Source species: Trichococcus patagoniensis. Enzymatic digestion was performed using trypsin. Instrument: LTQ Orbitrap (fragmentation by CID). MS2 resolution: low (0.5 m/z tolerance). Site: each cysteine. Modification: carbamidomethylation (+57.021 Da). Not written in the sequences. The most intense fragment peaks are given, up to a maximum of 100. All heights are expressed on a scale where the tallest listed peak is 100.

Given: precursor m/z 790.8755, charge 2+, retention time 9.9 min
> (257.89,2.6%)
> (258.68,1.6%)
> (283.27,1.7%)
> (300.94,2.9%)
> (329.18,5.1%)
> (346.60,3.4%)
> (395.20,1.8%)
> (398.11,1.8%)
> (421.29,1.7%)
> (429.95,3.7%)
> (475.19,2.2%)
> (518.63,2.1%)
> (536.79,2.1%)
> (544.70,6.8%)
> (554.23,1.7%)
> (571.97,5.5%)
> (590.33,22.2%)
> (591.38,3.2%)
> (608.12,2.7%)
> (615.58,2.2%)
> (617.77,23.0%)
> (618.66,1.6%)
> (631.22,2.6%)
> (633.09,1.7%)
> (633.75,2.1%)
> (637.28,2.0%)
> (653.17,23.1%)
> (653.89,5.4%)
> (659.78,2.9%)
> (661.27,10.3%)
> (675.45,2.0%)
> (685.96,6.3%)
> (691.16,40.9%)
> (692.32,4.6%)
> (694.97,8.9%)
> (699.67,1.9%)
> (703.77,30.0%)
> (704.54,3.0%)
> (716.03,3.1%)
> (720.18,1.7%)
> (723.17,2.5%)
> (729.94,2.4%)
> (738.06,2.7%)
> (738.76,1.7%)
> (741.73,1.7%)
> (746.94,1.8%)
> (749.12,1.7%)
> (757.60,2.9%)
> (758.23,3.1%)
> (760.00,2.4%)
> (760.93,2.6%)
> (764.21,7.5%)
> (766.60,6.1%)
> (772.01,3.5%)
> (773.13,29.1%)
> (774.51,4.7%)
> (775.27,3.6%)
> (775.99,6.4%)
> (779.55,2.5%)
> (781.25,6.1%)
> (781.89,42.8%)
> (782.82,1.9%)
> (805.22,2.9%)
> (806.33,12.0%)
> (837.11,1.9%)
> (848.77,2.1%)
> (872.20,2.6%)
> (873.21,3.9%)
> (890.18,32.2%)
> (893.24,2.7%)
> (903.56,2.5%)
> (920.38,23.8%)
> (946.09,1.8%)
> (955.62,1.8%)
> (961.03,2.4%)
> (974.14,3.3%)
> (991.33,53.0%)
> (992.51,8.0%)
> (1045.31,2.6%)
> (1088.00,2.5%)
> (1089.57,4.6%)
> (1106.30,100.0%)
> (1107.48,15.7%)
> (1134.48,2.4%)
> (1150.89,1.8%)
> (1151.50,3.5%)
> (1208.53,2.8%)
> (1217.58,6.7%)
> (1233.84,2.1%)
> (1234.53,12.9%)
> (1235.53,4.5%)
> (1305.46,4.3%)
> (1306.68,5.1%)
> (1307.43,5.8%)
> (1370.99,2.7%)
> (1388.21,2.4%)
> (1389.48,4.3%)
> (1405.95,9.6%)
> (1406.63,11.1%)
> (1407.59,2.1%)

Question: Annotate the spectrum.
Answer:
y6+: 691.16
y7+ +D: 806.33
y8+ +N: 920.38
y9+ +A: 991.33
y10+ +D: 1106.30
y11+ +K: 1234.53
y11++: 617.77
y12+ +A: 1305.46
y12++: 653.17
b5+: 475.19
b7+ +DA: 661.27
b9+ +ND: 890.18
b11+ +TC: 1151.50
b12+ +G: 1208.53
b13+ +V: 1307.43
y11-NH3+: 1217.58
b4-H2O+: 329.18
b8-NH3+: 758.23
b11-NH3+: 1134.48
y5+ or b6+: 590.33
y13-H2O++ or b14-H2O++: 694.97
y13++ or b14++: 703.77
y13+ or b14+: 1406.63
parent-H2O++: 781.89
y6+ isotope: 692.32
y9+ isotope: 992.51
y10+ isotope: 1107.48
y11+ isotope: 1235.53

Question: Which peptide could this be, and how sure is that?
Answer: SSTAKDANDTCGVVR
Probability correct: 0.99

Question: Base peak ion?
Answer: The ion observed at m/z 1106.30 is y10+. It represents the last 10 residues (DANDTCGVVR), charge 1+.

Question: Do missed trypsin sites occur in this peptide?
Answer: It contains 1, located after K5.